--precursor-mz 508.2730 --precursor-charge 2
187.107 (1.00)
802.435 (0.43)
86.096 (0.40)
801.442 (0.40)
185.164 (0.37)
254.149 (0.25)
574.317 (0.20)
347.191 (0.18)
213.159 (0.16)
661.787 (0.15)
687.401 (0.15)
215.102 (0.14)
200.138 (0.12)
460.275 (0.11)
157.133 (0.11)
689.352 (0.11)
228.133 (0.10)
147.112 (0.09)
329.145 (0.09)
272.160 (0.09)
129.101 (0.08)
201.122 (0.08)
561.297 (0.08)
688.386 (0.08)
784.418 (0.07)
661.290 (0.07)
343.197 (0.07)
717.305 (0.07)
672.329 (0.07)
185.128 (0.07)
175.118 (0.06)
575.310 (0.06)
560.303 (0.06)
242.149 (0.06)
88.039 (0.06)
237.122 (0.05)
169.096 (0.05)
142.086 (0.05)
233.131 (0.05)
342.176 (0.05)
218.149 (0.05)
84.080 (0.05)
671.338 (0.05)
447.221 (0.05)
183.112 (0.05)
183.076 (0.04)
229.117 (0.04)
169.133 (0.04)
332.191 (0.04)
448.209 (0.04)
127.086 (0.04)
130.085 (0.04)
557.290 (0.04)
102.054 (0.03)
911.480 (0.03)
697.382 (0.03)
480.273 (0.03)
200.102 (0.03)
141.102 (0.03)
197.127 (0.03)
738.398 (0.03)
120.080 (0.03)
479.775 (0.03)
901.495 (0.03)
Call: DVNINIGE[Methyl]K
Certainty: 90%
Next best: n/a
PTMs: methylation on E8 | Formula: C43H74N12O16 | Calculated mass: 1014.5346 Da | Share of listed intensity explained: 50% | Bond coverage: 6 of 8 | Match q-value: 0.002 | Taxon: Methanococcus maripaludis | Order not fixed by the main ion series: D1-V2, G7-E8
Fragment ions: immonium K-NH3 (84.080); immonium L/I (86.096); a1 (88.039); y1-H2O (129.101); y1-NH3 (130.085); y1 (147.112); a2 (187.107); int(NI-CO) (200.138); b2 (215.102); int(NI) (228.133); y2-H2O (272.160); b3 (329.145); int(NIN) (342.176); y3 (347.191); y4 (460.275); y5-NH3 (557.290); y5 (574.317); y6 (687.401); y7-NH3 (784.418); y7 (801.442)

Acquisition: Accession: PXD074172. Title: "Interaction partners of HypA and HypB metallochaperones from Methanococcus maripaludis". The biological source of the sample is Methanococcus maripaludis. Recorded for this sample: material: Strep-Tactin affinity-purified protein complexes. The proteins underwent trypsin digestion. Analysis was carried out on Orbitrap Fusion Lumos.